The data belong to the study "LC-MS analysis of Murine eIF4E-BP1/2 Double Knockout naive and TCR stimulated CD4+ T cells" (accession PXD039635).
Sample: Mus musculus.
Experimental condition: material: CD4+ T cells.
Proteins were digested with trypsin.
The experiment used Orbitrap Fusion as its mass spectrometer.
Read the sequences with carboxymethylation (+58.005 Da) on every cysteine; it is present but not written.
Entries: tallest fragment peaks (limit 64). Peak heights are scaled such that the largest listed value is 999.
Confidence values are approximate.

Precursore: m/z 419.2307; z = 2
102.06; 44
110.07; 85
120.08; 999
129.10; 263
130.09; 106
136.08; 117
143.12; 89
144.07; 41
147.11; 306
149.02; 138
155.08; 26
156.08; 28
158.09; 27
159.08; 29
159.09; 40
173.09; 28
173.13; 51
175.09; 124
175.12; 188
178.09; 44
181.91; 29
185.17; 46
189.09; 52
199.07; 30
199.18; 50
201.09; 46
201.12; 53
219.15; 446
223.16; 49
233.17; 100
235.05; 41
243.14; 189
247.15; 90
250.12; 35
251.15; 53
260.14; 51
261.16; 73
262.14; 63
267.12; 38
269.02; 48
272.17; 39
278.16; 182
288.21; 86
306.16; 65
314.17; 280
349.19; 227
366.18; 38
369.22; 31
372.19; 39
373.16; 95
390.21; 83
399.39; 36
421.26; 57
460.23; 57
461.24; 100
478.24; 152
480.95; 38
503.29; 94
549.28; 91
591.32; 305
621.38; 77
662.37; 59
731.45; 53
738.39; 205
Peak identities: 102.06 (imm E), 120.08 (imm F), 129.10 (y1-H2O), 130.09 (y1-NH3), 147.11 (y1), 173.09 (int(EA-CO)), 201.09 (int(EA)), 219.15 (a2), 233.17 (int(FL-CO)), 243.14 (int(LE)), 247.15 (b2), 260.14 (y2-H2O), 261.16 (int(FL)), 278.16 (y2), 314.17 (int(LEA)), 349.19 (y3), 390.21 (int(FLE)), 460.23 (y4-H2O), 461.24 (int(FLEA)), 478.24 (y4), 591.32 (y5), 738.39 (y6)
Putative peptide: VFLEAMK (firm)
Modified residues: none
Formula: C39H64N8O10S
Calculated mass: 836.4466 Da
Bond coverage: 6 of 6
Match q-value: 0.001
Organism: Mus musculus
Precursor neutral mass: 836.447 Da
Residues the ladder does not order: none